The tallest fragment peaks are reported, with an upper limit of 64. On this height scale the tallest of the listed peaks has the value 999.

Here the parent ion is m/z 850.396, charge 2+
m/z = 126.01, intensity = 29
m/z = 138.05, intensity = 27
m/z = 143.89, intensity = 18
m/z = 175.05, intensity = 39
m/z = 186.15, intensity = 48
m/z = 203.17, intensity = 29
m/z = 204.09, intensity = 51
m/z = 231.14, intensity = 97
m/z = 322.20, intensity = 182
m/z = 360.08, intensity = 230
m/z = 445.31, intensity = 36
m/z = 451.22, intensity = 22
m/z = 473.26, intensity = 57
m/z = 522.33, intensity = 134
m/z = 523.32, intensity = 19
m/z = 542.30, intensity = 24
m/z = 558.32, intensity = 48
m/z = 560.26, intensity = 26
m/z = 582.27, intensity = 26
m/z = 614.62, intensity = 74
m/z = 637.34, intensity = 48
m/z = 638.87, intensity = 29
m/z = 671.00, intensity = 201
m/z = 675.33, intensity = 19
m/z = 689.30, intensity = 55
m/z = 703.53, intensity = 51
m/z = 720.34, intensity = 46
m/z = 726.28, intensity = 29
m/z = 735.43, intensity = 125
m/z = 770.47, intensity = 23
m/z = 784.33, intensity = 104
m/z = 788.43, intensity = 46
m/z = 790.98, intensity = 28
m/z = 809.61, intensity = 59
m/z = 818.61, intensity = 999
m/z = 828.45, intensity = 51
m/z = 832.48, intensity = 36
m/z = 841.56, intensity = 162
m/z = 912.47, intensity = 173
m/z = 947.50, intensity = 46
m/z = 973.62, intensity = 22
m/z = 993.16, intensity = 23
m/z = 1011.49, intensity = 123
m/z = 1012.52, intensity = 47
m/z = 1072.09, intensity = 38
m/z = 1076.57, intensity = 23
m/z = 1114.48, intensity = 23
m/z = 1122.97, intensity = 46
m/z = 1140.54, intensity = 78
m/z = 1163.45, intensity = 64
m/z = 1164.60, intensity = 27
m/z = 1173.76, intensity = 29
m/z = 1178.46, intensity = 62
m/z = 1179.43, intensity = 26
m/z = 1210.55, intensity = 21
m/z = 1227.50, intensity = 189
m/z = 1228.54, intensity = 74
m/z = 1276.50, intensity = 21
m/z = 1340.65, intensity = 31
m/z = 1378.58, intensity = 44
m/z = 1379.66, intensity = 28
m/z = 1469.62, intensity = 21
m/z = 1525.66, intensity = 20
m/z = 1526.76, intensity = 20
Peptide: TEEISEVKM(+15.99)DAEFR
Probability correct: 0.99
Modifications: oxidation on M9; Chemical formula: C71H114N18O28S; Theoretical neutral mass: 1698.7771 Da; Matched intensity: 56%; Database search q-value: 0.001; Organism: Homo sapiens; Order not fixed by the main ion series: T1-E2
Assignments:
  175.05 y1
  203.17 a2
  231.14 b2
  322.20 y2
  360.08 b3
  445.31 a4
  451.22 y3
  473.26 b4
  522.33 y4
  523.32 y4+i
  542.30 b5-18
  560.26 b5
  637.34 y5
  671.00 y11^2
  689.30 b6
  735.43 y12^2
  770.47 b7-18
  784.33 y6
  788.43 b7
  841.56 prec-18^2
  912.47 y7
  1011.49 y8
  1012.52 y8+i
  1140.54 y9
  1178.46 b10
  1179.43 b10+i
  1210.55 y10-17
  1227.50 y10
  1228.54 y10+i
  1340.65 y11
  1378.58 b12
  1379.66 b12+i
  1469.62 y12
  1525.66 b13
  1526.76 b13+i

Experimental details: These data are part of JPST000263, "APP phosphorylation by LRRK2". Sample: Homo sapiens. In vitro kinase assay testing whether LRRK2 phosphorylates amyloid precursor protein (APP751), with phosphosites mapped by LC-MS/MS and quantification of the T724-containing peptide. Sample conditions: material: recombinant APP751 protein, in vitro kinase reaction; treatment: LRRK2 wild-type full-length kinase assay; extract: in-gel digest (SDS-PAGE). Proteolysis: trypsin. MS used: Orbitrap Fusion. Fragments were measured at unit resolution, so match them within 0.5 m/z.